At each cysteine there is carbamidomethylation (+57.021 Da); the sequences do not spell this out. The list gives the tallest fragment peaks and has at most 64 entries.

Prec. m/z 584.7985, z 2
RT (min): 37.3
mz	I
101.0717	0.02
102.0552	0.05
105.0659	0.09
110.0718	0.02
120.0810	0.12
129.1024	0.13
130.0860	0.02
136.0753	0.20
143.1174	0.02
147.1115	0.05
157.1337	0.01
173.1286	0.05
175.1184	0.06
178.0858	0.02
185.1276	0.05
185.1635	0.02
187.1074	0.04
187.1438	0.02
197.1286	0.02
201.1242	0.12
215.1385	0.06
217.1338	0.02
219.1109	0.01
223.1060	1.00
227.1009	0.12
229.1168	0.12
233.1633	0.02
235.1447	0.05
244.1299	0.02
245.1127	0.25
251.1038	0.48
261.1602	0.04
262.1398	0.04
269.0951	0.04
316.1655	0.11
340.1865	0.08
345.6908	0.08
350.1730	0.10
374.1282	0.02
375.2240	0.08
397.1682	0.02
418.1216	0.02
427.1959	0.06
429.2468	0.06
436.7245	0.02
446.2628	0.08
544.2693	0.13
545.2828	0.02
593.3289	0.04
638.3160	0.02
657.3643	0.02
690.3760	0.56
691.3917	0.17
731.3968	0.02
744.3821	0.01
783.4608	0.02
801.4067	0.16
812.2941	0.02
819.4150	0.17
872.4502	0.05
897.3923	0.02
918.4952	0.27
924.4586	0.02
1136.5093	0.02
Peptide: SYVEPFALDK
Conf.: almost certain
PTMs: none
Chemical formula: C55H81N11O17
Calculated mass: 1167.5812 Da
Intensity explained: 77%
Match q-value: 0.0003
Protein's organism: Bacillus subtilis
Residues whose order the peaks leave open: S1-Y2
Peaks accounted for: [(102.0552, "immonium E"), (120.0810, "immonium F"), (129.1024, "y1-H2O"), (130.0860, "y1-NH3"), (136.0753, "immonium Y"), (147.1115, "y1"), (157.1337, "int(AL-CO)"), (185.1276, "int(AL)"), (201.1242, "int(VE-CO)"), (219.1109, "int(FA)"), (223.1060, "a2"), (227.1009, "int(EP)"), (229.1168, "int(VE)"), (244.1299, "y2-H2O"), (245.1127, "y2-NH3"), (251.1038, "b2"), (262.1398, "y2"), (316.1655, "int(PFA)"), (345.6908, "y6++"), (350.1730, "b3"), (375.2240, "y3"), (429.2468, "int(PFAL)"), (446.2628, "y4"), (593.3289, "y5"), (690.3760, "y6"), (801.4067, "y7-H2O"), (819.4150, "y7"), (918.4952, "y8")]

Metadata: Sample from Bacillus subtilis. The protease here was trypsin. What were the spectra measured on? Q Exactive.